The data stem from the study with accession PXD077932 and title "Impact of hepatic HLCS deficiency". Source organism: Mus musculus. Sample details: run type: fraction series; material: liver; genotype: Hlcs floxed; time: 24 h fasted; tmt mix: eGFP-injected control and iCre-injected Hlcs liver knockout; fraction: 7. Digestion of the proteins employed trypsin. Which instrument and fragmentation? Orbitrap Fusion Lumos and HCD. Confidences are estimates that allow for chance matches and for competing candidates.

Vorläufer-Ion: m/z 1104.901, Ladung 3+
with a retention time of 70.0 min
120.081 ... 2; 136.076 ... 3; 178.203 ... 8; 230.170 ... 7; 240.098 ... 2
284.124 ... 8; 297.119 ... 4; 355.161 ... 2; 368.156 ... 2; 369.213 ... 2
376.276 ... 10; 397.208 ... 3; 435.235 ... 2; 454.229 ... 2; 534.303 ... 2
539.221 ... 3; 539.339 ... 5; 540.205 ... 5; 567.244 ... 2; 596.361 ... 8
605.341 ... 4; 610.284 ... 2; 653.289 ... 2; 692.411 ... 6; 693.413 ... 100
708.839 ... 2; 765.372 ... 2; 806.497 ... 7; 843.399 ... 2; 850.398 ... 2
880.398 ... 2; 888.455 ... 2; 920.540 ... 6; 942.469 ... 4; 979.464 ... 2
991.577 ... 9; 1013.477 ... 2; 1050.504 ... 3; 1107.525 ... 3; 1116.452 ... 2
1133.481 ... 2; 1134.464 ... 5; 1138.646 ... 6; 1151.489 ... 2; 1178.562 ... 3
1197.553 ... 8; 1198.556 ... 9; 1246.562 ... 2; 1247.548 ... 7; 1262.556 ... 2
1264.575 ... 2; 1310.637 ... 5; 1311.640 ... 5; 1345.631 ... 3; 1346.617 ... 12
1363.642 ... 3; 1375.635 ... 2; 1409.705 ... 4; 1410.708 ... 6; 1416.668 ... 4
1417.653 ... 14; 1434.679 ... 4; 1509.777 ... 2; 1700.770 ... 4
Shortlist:
- QQGAGDLC(cam)PSHLVAPADLGSSLFANIPGYK(tmt) [90%]
Modified residues: carbamidomethylation on C8 and a TMT 6/10/11-plex tag on K30 | Elemental formula: C144[13C]4H231N38[15N]O45S | Matched intensity: 78% | From protein: Ubiquitin-like modifier-activating enzyme ATG7 (Atg7, Q9D906) | Location: 513-542 | Measured neutral mass: 3311.681 Da
Fragment annotation: [(376.28, "y(1)+"), (539.34, "y(2)+"), (596.36, "y(3)+"), (693.41, "y(4)+"), (806.50, "y(5)+"), (920.54, "y(6)+"), (991.58, "y(7)+"), (1138.65, "y(8)+"), (1151.49, "b(11)+"), (1264.58, "b(12)+"), (1363.64, "b(13)+"), (1434.68, "b(14)+"), (1310.64, "b(26)++"), (240.10, "b(2)-NH3+"), (297.12, "b(3)-NH3+"), (368.16, "b(4)-NH3+"), (539.22, "b(6)-H2O+"), (540.21, "b(6)-NH3+"), (653.29, "b(7)-NH3+"), (1133.48, "b(11)-H2O+"), (1134.46, "b(11)-NH3+"), (567.24, "b(11)-H2O++"), (1246.56, "b(12)-H2O+"), (1247.55, "b(12)-NH3+"), (1345.63, "b(13)-H2O+"), (1346.62, "b(13)-NH3+"), (1416.67, "b(14)-H2O+"), (1417.65, "b(14)-NH3+"), (708.84, "b(14)-H2O++"), (1700.77, "b(17)-NH3+"), (850.40, "b(17)-H2O++"), (979.46, "b(20)-NH3++"), (284.12, "internal PAD"), (355.16, "internal APAD"), (397.21, "internal PADL"), (435.24, "internal PSHL"), (454.23, "internal PADLG"), (534.30, "internal PSHLV"), (605.34, "internal PSHLVA"), (120.08, "immonium F"), (136.08, "immonium Y"), (230.17, "whole tag")]